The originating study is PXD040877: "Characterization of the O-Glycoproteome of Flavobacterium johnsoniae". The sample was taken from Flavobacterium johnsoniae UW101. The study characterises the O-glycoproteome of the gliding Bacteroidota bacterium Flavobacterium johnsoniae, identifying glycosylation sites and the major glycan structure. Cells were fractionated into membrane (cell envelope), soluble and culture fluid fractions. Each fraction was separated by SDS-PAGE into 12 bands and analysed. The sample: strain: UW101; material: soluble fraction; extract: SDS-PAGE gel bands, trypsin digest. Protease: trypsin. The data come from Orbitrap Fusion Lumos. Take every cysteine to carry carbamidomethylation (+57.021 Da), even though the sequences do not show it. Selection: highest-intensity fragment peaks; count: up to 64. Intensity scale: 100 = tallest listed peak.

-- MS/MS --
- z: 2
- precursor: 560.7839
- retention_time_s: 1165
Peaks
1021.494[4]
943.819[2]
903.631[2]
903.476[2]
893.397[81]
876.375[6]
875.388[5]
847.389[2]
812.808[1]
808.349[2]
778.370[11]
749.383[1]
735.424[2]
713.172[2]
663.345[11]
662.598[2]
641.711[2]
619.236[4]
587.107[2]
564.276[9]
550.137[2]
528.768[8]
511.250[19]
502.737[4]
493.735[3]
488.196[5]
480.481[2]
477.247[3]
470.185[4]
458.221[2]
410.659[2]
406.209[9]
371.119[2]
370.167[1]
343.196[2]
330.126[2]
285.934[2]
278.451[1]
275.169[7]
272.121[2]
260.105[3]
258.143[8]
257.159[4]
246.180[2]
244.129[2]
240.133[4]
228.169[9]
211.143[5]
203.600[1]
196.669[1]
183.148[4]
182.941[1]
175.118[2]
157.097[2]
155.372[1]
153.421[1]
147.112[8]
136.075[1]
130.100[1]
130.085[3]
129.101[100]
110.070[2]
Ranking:
1. VKN(deam)DVSAMQK | 0.99
Modifications: deamidation on N3
Calculated monoisotopic mass: 1119.5594 Da
Precursor mass error: -5.5 ppm
Intensity explained: 79%
Bond coverage: 9 of 9
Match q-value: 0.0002
Source protein: Peptidyl-dipeptidase Dcp (Fjoh_1608, A5FJI3)
Protein's organism: Flavobacterium johnsoniae
Neutral mass: 1119.553 Da
Order not shown by the fragments: none
Peaks accounted for: y1-H2O at 129.101; y1-NH3 at 130.085; y1 at 147.112; b2-NH3 at 211.143; b2 at 228.169; internal KN(deam) at 244.129; y2-H2O at 257.159; y2-NH3 at 258.143; internal MQ at 260.105; y2 at 275.169; internal N(deam)DV at 330.126; b3 at 343.196; y3 at 406.209; b4 at 458.221; y4 at 477.247; y9-NH3^2+ at 502.737; y9^2+ at 511.250; y5 at 564.276; y6 at 663.345; y7 at 778.370; y8-H2O at 875.388; y8-NH3 at 876.375; y8 at 893.397; y9 at 1021.494